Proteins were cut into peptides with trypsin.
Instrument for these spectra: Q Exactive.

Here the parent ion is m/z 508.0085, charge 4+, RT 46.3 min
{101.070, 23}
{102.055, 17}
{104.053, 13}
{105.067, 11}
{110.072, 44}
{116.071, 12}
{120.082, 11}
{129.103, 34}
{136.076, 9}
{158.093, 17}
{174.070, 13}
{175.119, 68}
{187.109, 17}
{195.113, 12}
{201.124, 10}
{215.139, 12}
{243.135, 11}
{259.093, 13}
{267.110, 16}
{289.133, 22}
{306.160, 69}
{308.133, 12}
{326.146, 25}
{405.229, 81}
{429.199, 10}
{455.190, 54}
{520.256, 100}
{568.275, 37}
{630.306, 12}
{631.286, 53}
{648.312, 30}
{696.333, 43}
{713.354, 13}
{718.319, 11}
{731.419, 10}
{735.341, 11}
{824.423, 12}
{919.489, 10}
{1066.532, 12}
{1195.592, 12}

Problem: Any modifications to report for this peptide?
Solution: No, there is none to report.

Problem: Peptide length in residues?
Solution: 17 residues.

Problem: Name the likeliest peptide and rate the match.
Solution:
1) TSHEIQKIEEVSQDVMR - secure, 99%

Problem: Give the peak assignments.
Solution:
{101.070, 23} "imm Q"
{102.055, 17} "imm E"
{104.053, 13} "imm M"
{105.067, 11} "none"
{110.072, 44} "imm H"
{116.071, 12} "none"
{120.082, 11} "none"
{129.103, 34} "none"
{136.076, 9} "none"
{158.093, 17} "y1-NH3"
{174.070, 13} "none"
{175.119, 68} "y1"
{187.109, 17} "internal VS"
{195.113, 12} "none"
{201.124, 10} "none"
{215.139, 12} "internal EI-CO"
{243.135, 11} "internal EI"
{259.093, 13} "internal EE"
{267.110, 16} "internal HE"
{289.133, 22} "y2-NH3"
{306.160, 69} "y2"
{308.133, 12} "b3-H2O"
{326.146, 25} "b3"
{405.229, 81} "y3"
{429.199, 10} "none"
{455.190, 54} "b4"
{520.256, 100} "y4"
{568.275, 37} "b5"
{630.306, 12} "y5-H2O"
{631.286, 53} "y5-NH3"
{648.312, 30} "y5"
{696.333, 43} "b6"
{713.354, 13} "none"
{718.319, 11} "y6-NH3"
{731.419, 10} "none"
{735.341, 11} "y6"
{824.423, 12} "b7"
{919.489, 10} "none"
{1066.532, 12} "none"
{1195.592, 12} "b10"

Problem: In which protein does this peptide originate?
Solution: Pyruvate:ferredoxin (Flavodoxin) oxidoreductase (HMPREF9195_00206, A0AA87NRN2, Treponema medium), residues 177 to 193.

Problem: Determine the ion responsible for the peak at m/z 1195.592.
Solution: m/z 1195.592, ion b10, the first 10 residues (TSHEIQKIEE), charge 1+.

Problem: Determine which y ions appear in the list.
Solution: y1, y2, y3, y4, y5 and y6.